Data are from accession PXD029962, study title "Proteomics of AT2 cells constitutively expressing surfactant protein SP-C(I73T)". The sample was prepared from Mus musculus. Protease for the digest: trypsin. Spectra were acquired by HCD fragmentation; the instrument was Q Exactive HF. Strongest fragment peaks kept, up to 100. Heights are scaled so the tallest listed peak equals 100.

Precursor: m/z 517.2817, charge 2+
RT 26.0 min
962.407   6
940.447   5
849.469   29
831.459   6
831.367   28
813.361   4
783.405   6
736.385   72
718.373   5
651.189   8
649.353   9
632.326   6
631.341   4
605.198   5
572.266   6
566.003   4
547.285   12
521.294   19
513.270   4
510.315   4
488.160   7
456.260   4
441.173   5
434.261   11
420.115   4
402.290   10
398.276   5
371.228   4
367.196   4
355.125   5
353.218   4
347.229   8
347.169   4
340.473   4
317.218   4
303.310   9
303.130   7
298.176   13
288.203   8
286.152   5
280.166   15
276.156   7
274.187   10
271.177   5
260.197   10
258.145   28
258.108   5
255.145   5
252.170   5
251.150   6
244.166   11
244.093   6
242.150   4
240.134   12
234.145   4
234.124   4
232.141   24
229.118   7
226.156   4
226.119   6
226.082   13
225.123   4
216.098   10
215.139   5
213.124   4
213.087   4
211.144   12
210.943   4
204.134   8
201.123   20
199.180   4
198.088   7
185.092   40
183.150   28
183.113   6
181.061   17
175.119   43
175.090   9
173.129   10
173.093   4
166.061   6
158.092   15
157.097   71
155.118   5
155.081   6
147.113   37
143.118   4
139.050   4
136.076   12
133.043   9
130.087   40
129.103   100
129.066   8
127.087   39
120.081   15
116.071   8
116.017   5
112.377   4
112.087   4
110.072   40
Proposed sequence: SPLSQSSSLK - 99%
Modified residues: none
Calculated mass: 1032.5451 Da
Error: +3.6 ppm
Intensity explained: 41%
Cleavages seen: 8 of 9
Marked peaks: 129.103 [y1-H2O]; 130.087 [y1-NH3]; 147.113 [y1]; 157.097 [a2]; 185.092 [b2]; 260.197 [y2]; 280.166 [b3-H2O]; 298.176 [b3]; 303.130 [internal SQS]; 347.229 [y3]; 367.196 [b4-H2O]; 434.261 [y4]; 513.270 [b5]; 521.294 [y5]; 631.341 [y6-H2O]; 632.326 [y6-NH3]; 649.353 [y6]; 718.373 [y7-H2O]; 736.385 [y7]; 831.459 [y8-H2O]; 849.469 [y8]